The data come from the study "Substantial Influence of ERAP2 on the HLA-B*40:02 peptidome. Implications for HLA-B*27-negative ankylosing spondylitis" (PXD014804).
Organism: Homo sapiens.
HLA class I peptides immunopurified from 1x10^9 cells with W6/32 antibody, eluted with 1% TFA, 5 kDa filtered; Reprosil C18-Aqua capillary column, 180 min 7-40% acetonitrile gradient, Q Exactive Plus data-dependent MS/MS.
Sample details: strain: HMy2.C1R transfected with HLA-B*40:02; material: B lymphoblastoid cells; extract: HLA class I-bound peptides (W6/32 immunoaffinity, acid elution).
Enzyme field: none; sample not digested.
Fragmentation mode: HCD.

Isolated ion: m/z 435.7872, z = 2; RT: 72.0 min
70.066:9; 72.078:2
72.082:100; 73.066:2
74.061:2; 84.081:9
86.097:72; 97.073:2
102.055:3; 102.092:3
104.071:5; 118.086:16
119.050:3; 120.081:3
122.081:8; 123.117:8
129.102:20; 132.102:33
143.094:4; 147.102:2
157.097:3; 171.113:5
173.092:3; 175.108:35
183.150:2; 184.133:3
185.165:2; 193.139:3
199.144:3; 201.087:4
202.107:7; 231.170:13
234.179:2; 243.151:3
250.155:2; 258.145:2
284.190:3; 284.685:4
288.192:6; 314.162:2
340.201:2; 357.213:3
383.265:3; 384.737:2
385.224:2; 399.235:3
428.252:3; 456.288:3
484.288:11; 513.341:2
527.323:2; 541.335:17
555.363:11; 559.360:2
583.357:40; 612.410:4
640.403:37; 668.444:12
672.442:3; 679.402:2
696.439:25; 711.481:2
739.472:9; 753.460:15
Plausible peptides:
#1 KEVAIVVL 99%
Calculated mass: 869.5586 Da; Bonds covered: 6 of 7; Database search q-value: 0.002; Species: Homo sapiens; Precursor neutral mass: 869.560 Da
Peaks accounted for: imm(V) (72.082), imm(K-NH3) (84.081), imm(L/I) (86.097), imm(E) (102.055), y1 (132.102), int VA (171.113), int VV (199.144), y2 (231.170), b2 (258.145), b3 (357.213), int VAIV (383.265), b4 (428.252), a5 (513.341), b5 (541.335), a6 (612.410), b6 (640.403), a7 (711.481), b7 (739.472)